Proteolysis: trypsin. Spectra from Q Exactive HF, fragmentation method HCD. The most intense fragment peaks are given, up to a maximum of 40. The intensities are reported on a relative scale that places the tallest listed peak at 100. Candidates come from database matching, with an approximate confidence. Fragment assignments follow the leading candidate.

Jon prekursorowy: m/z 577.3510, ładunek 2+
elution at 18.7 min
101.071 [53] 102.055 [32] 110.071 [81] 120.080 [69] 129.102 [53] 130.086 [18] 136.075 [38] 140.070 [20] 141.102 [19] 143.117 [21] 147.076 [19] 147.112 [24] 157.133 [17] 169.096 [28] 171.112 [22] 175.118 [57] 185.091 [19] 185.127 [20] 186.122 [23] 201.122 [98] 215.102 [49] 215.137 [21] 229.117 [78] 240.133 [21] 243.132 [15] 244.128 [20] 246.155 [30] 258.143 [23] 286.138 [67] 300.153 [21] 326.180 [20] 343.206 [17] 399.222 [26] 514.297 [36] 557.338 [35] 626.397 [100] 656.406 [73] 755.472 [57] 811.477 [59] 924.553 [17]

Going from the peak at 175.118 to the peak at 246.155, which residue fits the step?
The interval measures 71.037 and matches alanine (A), residue mass 71.037.

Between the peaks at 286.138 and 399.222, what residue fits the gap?
Spacing 113.084 -> leucine or isoleucine (L/I), residue mass 113.084.

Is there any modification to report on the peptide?
No modifications to list.

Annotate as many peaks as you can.
175.118 (y1) | 246.155 (y2) | 343.206 (y3) | 557.338 (y5) | 656.406 (y6) | 755.472 (y7) | 215.102 (b2) | 286.138 (b3) | 399.222 (b4) | 326.180 (y3-NH3) | 258.143 (a3) | 300.153 (internal DAL)

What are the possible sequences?
- VDALVVTLPAR	99%